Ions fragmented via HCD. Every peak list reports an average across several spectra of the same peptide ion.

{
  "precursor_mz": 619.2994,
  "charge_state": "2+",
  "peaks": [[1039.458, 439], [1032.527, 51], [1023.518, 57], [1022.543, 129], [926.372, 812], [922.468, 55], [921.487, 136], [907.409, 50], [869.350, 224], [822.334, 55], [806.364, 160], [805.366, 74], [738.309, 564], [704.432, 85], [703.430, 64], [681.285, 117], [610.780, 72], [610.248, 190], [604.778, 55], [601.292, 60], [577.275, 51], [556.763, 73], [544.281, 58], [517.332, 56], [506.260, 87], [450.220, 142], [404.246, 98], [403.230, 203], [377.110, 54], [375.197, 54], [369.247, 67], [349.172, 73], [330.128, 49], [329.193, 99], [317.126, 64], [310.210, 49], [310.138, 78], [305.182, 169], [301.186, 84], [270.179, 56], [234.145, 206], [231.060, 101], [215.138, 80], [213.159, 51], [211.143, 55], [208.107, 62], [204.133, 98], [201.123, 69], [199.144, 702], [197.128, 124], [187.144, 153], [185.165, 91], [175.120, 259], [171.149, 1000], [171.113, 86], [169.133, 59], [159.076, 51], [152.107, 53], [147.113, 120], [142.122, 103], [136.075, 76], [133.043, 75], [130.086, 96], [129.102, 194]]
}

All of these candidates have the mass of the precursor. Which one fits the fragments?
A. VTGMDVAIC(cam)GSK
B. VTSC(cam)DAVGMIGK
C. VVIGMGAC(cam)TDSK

C.

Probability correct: 99%
Explained peaks:
147.113	y1 +K
234.145	y2 +S
349.172	y3 +D
450.220	y4 +T
610.248	y5 +C(cam)
681.285	y6 +A
738.309	y7 +G
869.350	y8 +M
926.372	y9 +G
1039.458	y10 +I
199.144	b2 +VV
369.247	b4 +IG
129.102	y1-H2O
130.086	y1-NH3
171.149	a2
171.113	internal-IG
185.165	internal-VI-CO
213.159	internal-VI
270.179	internal-VIG
317.126	internal-GMGA
377.110	internal-C(cam)TD
133.043	C(cam) immonium